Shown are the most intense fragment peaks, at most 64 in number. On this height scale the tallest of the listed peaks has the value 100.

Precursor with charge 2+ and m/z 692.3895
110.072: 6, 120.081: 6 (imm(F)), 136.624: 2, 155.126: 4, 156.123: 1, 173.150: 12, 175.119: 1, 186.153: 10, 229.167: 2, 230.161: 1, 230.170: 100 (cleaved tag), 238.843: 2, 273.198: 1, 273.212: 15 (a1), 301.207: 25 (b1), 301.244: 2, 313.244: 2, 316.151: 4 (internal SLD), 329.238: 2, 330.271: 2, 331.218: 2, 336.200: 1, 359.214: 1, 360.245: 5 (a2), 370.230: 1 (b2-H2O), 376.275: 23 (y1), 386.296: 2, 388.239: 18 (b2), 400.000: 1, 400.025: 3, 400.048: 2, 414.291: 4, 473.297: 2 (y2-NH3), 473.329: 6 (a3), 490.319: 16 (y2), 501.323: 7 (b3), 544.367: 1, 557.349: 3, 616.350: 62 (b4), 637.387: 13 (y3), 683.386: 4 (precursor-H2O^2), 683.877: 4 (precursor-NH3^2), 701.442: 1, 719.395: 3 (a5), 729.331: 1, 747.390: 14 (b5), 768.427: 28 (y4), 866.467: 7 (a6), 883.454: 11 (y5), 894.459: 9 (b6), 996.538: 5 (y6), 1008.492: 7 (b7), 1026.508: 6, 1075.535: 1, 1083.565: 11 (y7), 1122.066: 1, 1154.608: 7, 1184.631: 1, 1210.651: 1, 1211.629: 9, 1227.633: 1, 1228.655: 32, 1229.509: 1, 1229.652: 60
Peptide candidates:
- [+229.1629]-ASLDMFNK[+229.1629] 99%
Elemental formula: C56[13C]8H104N12[15N]2O17S; Precursor error: +0.8 ppm; Share of listed intensity explained: 68%; Bonds covered: 7 of 7; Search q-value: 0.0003; Source protein: Hydroxymethylglutaryl-CoA synthase, mitochondrial (Hmgcs2, P22791); Position in protein: 359-366; Taxon: Rattus norvegicus; Measured neutral mass: 1382.764 Da; Stretches of unproven order: none

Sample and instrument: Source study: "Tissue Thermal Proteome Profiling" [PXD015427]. The specimen is from Rattus norvegicus. Protein cleavage by trypsin. Setup: Q Exactive, HCD.